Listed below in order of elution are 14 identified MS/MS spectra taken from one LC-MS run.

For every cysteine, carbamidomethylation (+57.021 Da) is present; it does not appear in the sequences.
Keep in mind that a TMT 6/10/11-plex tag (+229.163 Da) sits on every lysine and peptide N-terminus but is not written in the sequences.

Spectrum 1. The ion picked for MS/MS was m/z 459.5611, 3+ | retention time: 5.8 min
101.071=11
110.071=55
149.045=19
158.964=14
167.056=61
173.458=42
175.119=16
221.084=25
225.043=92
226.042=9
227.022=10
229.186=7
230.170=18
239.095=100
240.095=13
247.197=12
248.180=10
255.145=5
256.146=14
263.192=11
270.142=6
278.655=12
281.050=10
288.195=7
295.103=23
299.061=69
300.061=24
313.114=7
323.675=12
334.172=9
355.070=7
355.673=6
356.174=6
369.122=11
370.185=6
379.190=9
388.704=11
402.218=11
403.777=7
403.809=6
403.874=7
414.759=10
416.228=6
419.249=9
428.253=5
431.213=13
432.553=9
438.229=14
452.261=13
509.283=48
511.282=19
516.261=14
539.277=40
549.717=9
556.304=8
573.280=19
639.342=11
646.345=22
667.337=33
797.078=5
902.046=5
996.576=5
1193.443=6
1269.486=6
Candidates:
#1 DGHQHGPM[+15.9949]PR 99%
Marked peaks: y(1) 175.119 | y(4) 516.261 | y(5) 573.280 | y(6)(2+) 355.673 | b(2) 402.218 | b(3) 539.277 | b(3)(2+) 270.142 | b(4) 667.337 | b(4)(2+) 334.172 | b(6)(2+) 431.213 | y(2)-17 255.145 | y(4)-64 452.261 | y(5)-64 509.283 | y(6)-64 646.345 | y(6)-64(2+) 323.675 | a(3) 511.282 | a(4) 639.342 | p-64(3+) 438.229 | Imm-Q 101.071 | Imm-H 110.071 | tag ion 230.170

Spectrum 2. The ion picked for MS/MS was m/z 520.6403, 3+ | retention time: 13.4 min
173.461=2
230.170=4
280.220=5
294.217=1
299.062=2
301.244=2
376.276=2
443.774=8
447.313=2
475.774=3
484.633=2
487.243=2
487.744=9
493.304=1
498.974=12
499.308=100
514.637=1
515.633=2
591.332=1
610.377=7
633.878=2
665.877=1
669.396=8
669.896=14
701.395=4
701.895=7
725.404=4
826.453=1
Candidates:
#1 KM[+15.9949]TDYAK 90%
Marked peaks: y(1) 376.276 | y(2) 447.313 | y(3) 610.377 | y(4) 725.404 | y(5) 826.453 | y(6)(2+) 487.243 | b(1)(2+) 294.217 | b(4)(2+) 475.774 | p-64(3+) 499.308 | p-18(3+) 514.637 | tag ion 230.170

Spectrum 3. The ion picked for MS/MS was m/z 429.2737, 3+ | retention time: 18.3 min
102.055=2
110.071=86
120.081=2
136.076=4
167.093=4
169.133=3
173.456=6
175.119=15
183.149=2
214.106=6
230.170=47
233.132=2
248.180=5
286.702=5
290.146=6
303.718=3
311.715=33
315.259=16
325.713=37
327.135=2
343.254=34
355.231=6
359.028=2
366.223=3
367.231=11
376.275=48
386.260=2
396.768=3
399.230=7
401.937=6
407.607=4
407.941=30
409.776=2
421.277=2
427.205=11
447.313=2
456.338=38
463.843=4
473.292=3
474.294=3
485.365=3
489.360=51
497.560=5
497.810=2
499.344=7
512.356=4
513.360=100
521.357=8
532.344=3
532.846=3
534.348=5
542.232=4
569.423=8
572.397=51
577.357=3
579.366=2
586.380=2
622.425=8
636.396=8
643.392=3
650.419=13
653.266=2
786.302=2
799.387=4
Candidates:
#1 IIGHM[+15.9949]LK 99%
Marked peaks: y(1) 376.275 | y(2) 489.360 | y(3) 636.396 | b(1) 343.254 | b(2) 456.338 | b(3) 513.360 | b(4) 650.419 | b(4)(2+) 325.713 | b(5)(2+) 399.230 | y(3)-64 572.397 | a(1) 315.259 | a(3) 485.365 | a(4) 622.425 | p-64(3+) 407.941 | Imm-H 110.071 | tag ion 230.170

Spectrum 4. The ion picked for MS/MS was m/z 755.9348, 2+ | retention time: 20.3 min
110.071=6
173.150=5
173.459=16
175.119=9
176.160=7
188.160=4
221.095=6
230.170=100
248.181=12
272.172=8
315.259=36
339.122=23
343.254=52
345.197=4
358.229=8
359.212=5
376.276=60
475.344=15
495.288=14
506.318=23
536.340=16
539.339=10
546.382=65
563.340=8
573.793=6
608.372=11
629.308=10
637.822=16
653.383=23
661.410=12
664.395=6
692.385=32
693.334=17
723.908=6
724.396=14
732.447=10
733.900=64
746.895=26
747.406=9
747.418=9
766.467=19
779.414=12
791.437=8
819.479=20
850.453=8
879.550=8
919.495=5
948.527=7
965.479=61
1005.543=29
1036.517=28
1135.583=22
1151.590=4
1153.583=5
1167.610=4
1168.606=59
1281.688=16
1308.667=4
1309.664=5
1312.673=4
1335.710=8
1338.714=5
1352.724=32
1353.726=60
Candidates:
#1 IYGESADAVK 90%
Marked peaks: y(1) 376.276 | y(2) 475.344 | y(3) 546.382 | y(4) 661.410 | y(5) 732.447 | y(6) 819.479 | y(7) 948.527 | y(8) 1005.543 | y(9) 1168.606 | b(1) 343.254 | b(2) 506.318 | b(3) 563.340 | b(4) 692.385 | b(5) 779.414 | b(6) 850.453 | b(7) 965.479 | b(8) 1036.517 | b(9) 1135.583 | a(1) 315.259 | p-17(2+) 747.418 | tag ion 230.170

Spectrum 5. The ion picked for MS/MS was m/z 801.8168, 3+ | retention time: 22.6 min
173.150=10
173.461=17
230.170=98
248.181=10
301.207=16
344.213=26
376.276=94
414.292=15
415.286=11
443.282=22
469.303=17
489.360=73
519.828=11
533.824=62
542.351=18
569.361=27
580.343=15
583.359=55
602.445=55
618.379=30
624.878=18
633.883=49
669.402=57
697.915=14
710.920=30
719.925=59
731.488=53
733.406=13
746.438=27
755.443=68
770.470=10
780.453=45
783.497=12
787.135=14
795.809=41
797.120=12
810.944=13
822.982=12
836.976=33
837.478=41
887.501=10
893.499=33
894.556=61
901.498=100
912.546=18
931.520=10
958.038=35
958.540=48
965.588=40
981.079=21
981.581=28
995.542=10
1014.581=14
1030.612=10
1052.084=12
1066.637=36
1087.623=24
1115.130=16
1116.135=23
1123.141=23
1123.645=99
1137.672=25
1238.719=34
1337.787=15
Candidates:
#1 NVHKEVTATAYEIIK 99%
Marked peaks: y(1) 376.276 | y(2) 489.360 | y(3) 602.445 | y(4) 731.488 | y(5) 894.556 | y(6) 965.588 | y(8) 1137.672 | y(9) 1238.719 | y(12)(2+) 912.546 | y(13)(2+) 981.079 | y(14)(2+) 1030.612 | b(1) 344.213 | b(2) 443.282 | b(3) 580.343 | b(4)(2+) 469.303 | b(5) 1066.637 | b(5)(2+) 533.824 | b(6)(2+) 583.359 | b(7)(2+) 633.883 | b(8) 1337.787 | b(8)(2+) 669.402 | b(9)(2+) 719.925 | b(10)(2+) 755.443 | b(11)(2+) 836.976 | b(12)(2+) 901.498 | b(13)(2+) 958.038 | b(14)(2+) 1014.581 | b(7)-18(2+) 624.878 | b(9)-18(2+) 710.920 | b(10)-18(2+) 746.438 | a(2) 415.286 | p-18(3+) 795.809 | tag ion 230.170 | b(11)(2+) iso1 837.478 | b(13)(2+) iso1 958.540 | y(13)(2+) iso1 981.581

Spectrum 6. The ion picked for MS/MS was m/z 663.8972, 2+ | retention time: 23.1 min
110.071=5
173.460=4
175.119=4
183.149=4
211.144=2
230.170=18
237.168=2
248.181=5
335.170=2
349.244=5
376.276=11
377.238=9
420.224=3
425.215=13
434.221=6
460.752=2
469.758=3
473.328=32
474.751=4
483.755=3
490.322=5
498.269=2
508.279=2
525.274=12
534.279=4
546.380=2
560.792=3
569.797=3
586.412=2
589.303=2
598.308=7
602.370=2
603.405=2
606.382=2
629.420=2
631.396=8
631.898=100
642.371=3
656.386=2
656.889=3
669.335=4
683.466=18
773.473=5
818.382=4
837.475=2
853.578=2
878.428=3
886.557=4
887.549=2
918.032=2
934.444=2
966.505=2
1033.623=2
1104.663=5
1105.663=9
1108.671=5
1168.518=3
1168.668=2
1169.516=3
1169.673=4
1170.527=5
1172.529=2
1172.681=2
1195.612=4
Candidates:
#1 FLGSM[+15.9949]AVK 90%
Marked peaks: y(1) 376.276 | y(3) 546.380 | y(6) 837.475 | b(1) 377.238 | b(2) 490.322 | y(4)-64 629.420 | y(6)-64 773.473 | y(7)-64 886.557 | a(1) 349.244 | p-64(2+) 631.898 | tag ion 230.170

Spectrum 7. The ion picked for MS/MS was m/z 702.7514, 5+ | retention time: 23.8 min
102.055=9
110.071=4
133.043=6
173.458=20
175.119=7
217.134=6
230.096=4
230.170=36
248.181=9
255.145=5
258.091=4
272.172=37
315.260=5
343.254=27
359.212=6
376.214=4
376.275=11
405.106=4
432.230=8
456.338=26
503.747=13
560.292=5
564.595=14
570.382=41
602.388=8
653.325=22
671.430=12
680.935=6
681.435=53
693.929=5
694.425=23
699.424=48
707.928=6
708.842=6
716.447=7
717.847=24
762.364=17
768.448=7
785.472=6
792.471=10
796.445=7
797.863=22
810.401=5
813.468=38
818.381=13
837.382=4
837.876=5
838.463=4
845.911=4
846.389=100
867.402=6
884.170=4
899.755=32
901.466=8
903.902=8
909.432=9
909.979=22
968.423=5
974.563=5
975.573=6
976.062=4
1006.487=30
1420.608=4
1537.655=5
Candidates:
#1 LLNENPFKCEDPCEGENKCSEPR 99%
Marked peaks: y(1) 175.119 | y(2) 272.172 | y(7)(2+) 560.292 | y(9)(2+) 653.325 | y(10)(2+) 717.847 | y(11)(2+) 797.863 | y(12)(2+) 846.389 | y(12)(3+) 564.595 | y(13)(2+) 903.902 | y(14)(2+) 968.423 | y(16)(3+) 818.381 | y(17)(3+) 867.402 | y(18)(3+) 899.755 | b(1) 343.254 | b(2) 456.338 | b(3) 570.382 | b(4) 699.424 | b(5) 813.468 | b(8)(2+) 707.928 | b(11)(2+) 909.979 | y(2)-17 255.145 | y(10)-18(2+) 708.842 | y(12)-18(2+) 837.382 | y(12)-17(2+) 837.876 | b(5)-17 796.445 | b(11)-17(2+) 901.466 | a(1) 315.260 | a(4) 671.430 | a(5) 785.472 | int. PC-28 230.096 | int. PC 258.091 | int. CED 405.106 | int. PFK 602.388 | int. KCED 762.364 | int. PFKCED 1006.487 | Imm-E 102.055 | Imm-C(cam) 133.043 | tag ion 230.170

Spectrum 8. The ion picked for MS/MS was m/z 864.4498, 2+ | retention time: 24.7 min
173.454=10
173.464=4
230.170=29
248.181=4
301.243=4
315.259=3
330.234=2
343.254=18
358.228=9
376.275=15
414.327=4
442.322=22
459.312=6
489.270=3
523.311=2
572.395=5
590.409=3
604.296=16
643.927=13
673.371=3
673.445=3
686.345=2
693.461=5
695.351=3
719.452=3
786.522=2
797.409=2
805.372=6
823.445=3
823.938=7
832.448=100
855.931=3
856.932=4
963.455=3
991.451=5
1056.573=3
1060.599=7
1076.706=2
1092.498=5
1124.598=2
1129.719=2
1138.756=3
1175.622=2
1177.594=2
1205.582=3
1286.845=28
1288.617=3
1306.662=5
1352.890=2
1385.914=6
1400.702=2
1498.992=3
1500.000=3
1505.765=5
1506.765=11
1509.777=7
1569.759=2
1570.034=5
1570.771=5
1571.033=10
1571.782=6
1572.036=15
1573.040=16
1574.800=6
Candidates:
#1 QMDSNWTLM[+15.9949]K 90%
Marked peaks: y(1) 376.275 | y(2) 523.311 | y(7) 1124.598 | b(1) 358.228 | b(2) 489.270 | b(3) 604.296 | b(5) 805.372 | b(6) 991.451 | b(7) 1092.498 | b(8) 1205.582 | y(2)-64 459.312 | y(3)-64 572.395 | y(4)-64 673.445 | y(7)-64 1060.599 | y(8)-64 1175.622 | y(9)-64 1306.662 | b(9)-64 1288.617 | a(1) 330.234 | a(6) 963.455 | a(8) 1177.594 | p-64(2+) 832.448 | p-17(2+) 855.931 | tag ion 230.170
Probably mixed in: LVPLKETIK, charge 2, m/z 864.59; its peaks: b(2) 442.322 | y(3) 590.409 | y(4) 719.452 | y(5) 1076.706 | b(6) 1138.756 | y(7) 1286.845 | b(8) 1352.890 | y(8) 1385.914

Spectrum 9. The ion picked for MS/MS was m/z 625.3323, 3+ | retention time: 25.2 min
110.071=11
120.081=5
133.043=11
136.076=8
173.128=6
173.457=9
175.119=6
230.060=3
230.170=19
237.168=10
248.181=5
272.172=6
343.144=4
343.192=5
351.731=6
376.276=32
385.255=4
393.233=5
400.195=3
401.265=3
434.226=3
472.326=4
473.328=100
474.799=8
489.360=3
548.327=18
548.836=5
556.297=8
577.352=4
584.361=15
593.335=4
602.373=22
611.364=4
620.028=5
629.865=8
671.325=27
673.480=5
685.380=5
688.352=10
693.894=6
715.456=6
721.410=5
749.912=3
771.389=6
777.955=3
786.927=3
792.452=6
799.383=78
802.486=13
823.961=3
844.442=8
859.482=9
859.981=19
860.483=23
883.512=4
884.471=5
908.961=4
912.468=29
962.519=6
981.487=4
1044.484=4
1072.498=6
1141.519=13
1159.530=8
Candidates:
#1 YYDQICSIEPK 99%
Marked peaks: y(1) 376.276 | y(2) 473.328 | y(2)(2+) 237.168 | y(3) 602.373 | y(4) 715.456 | y(5) 802.486 | y(6) 962.519 | b(1) 393.233 | b(2) 556.297 | b(3) 671.325 | b(4) 799.383 | b(5) 912.468 | b(6) 1072.498 | b(7) 1159.530 | y(3)-18 584.361 | y(8)-18(2+) 593.335 | b(7)-18 1141.519 | a(4) 771.389 | a(5) 884.471 | Imm-C(cam) 133.043 | Imm-Y 136.076 | tag ion 230.170

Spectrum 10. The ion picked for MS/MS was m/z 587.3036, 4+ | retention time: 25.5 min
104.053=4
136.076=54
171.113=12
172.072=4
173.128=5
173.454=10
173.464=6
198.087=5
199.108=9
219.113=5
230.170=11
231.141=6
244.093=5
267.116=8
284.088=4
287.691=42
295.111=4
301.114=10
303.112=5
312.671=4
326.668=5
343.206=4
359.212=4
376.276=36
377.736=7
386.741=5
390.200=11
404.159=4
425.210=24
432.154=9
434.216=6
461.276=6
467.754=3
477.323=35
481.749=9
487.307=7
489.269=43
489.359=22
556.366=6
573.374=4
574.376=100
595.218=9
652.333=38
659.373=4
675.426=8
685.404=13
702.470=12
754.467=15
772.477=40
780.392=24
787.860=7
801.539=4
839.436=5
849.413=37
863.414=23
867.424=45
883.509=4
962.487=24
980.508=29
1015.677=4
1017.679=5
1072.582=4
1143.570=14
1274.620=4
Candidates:
#1 CVYQSLYMGNEPTPTK 99%
Marked peaks: y(1) 376.276 | y(2) 477.323 | y(3) 574.376 | y(3)(2+) 287.691 | y(4) 675.426 | y(5) 772.477 | y(5)(2+) 386.741 | y(8) 1072.582 | b(1) 390.200 | b(2) 489.269 | b(3) 652.333 | b(4) 780.392 | b(5) 867.424 | b(6) 980.508 | b(7) 1143.570 | b(8) 1274.620 | y(3)-18 556.366 | y(5)-18 754.467 | y(5)-18(2+) 377.736 | y(6)-18 883.509 | b(5)-18 849.413 | a(2) 461.276 | int. PT-28 171.113 | int. GN 172.072 | int. PT 199.108 | int. NE 244.093 | int. YM-28 267.116 | int. YM 295.111 | int. GNE 301.114 | int. MGN 303.112 | int. MGNE 432.154 | Imm-M 104.053 | Imm-Y 136.076 | tag ion 230.170

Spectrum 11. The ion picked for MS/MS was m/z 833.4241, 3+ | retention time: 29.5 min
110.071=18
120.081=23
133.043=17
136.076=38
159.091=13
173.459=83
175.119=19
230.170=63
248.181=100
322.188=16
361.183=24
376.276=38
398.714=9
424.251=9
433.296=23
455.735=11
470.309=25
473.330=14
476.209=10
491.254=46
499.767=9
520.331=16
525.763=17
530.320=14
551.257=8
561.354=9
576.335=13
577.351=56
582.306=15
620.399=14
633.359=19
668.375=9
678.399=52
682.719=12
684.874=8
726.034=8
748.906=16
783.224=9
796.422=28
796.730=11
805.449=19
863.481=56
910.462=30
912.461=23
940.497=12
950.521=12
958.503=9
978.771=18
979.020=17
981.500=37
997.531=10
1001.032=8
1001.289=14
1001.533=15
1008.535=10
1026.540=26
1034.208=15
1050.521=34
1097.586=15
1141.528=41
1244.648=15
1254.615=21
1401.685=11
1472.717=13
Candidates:
#1 AFQGYNACIFAYGQTGSGK 99%
Marked peaks: y(1) 376.276 | y(2) 433.296 | y(3) 520.331 | y(4) 577.351 | y(5) 678.399 | y(7) 863.481 | y(8) 1026.540 | y(9) 1097.586 | y(10) 1244.648 | b(3) 576.335 | b(4) 633.359 | b(5) 796.422 | b(6) 910.462 | b(7) 981.500 | b(8) 1141.528 | b(9) 1254.615 | b(10) 1401.685 | b(11) 1472.717 | y(8)-18 1008.535 | Imm-F 120.081 | Imm-C(cam) 133.043 | Imm-Y 136.076 | tag ion 230.170

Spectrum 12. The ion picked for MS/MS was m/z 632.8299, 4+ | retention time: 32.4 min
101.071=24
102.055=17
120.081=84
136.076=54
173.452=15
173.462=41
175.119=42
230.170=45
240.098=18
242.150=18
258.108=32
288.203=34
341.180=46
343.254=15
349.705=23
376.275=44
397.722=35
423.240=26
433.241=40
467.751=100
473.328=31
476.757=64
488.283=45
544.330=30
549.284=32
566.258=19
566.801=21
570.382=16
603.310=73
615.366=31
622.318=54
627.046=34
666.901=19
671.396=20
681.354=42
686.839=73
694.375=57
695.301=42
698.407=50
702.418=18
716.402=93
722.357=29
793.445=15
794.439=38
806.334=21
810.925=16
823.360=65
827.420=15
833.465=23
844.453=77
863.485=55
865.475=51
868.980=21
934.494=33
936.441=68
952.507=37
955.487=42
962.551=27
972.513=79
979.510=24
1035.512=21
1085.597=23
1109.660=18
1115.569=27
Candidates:
#1 HQADIASYQEAIQQLDAELR 99%
Marked peaks: y(1) 175.119 | y(2) 288.203 | y(4) 488.283 | y(5) 603.310 | y(6) 716.402 | y(7) 844.453 | y(8) 972.513 | y(9) 1085.597 | b(4) 681.354 | b(4)(2+) 341.180 | b(5) 794.439 | b(5)(2+) 397.722 | b(6) 865.475 | b(6)(2+) 433.241 | b(7) 952.507 | b(7)(2+) 476.757 | b(8) 1115.569 | b(9)(2+) 622.318 | b(10)(2+) 686.839 | b(11)(2+) 722.357 | y(7)-17 827.420 | y(8)-17 955.487 | b(7)-18 934.494 | b(7)-18(2+) 467.751 | b(8)-18(2+) 549.284 | int. QE-18 240.098 | int. IQ 242.150 | int. QE 258.108 | Imm-Q 101.071 | Imm-E 102.055 | Imm-Y 136.076 | tag ion 230.170

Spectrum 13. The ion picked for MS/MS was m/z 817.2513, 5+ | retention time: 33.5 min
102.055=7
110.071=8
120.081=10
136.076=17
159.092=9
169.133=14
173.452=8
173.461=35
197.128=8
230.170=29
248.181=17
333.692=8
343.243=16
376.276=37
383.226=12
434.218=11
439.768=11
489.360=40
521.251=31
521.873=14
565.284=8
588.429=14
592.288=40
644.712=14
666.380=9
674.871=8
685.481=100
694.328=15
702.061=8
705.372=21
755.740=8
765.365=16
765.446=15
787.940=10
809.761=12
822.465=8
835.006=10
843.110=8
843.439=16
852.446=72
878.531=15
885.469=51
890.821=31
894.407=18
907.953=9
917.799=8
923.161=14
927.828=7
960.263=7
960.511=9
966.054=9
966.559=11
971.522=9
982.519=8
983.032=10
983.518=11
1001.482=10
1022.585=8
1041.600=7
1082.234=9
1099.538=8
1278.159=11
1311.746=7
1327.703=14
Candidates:
#1 KTCGDVLDNLKGDCYQVLIEDCIPVLK 90%
Marked peaks: y(1) 376.276 | y(2) 489.360 | y(3) 588.429 | y(4) 685.481 | y(4)(2+) 343.243 | b(10)(2+) 787.940 | b(11)(2+) 966.559 | b(11)(3+) 644.712 | b(13)(3+) 702.061 | b(15)(3+) 809.761 | b(16)(2+) 1278.159 | b(16)(3+) 852.446 | b(17)(2+) 1327.703 | b(17)(3+) 885.469 | b(18)(3+) 923.161 | int. PV-28 169.133 | int. PV 197.128 | Imm-E 102.055 | Imm-Y 136.076 | tag ion 230.170

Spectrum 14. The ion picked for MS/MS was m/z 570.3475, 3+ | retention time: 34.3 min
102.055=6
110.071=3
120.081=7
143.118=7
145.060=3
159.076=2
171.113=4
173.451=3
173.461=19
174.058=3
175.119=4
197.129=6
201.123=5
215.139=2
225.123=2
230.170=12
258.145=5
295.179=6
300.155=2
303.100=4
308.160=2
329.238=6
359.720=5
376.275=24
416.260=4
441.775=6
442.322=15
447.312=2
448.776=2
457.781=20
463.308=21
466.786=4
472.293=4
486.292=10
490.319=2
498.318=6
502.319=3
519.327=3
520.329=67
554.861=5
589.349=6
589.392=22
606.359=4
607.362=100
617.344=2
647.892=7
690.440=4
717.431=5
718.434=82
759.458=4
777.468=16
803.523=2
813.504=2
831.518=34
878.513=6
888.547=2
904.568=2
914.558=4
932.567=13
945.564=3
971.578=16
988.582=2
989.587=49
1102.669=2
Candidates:
#1 VLFELTGLSGSK 99%
Marked peaks: y(1) 376.275 | y(2) 463.308 | y(3) 520.329 | y(4) 607.362 | y(6) 777.468 | y(7) 878.513 | b(1) 329.238 | b(2) 442.322 | b(3) 589.392 | b(4) 718.434 | b(5) 831.518 | b(6) 932.567 | b(7) 989.587 | b(8) 1102.669 | y(3)-18 502.319 | y(4)-18 589.349 | y(4)-18(2+) 295.179 | y(6)-18 759.458 | b(5)-18 813.504 | b(6)-18 914.558 | b(7)-18 971.578 | a(4) 690.440 | a(5) 803.523 | a(6) 904.568 | int. GL-28 143.118 | int. SG 145.060 | int. TG 159.076 | int. GL 171.113 | int. LT-18 197.129 | int. LS 201.123 | int. LT 215.139 | int. GLS 258.145 | Imm-E 102.055 | Imm-F 120.081 | tag ion 230.170

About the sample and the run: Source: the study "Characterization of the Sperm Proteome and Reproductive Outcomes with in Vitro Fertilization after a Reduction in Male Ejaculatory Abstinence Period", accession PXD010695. Sample species: Homo sapiens. Recorded for this sample: material: sperm from semen; clinical group: normal. The protein sample was treated with trypsin for digestion. Fragmentation by HCD; spectra measured on Orbitrap Fusion.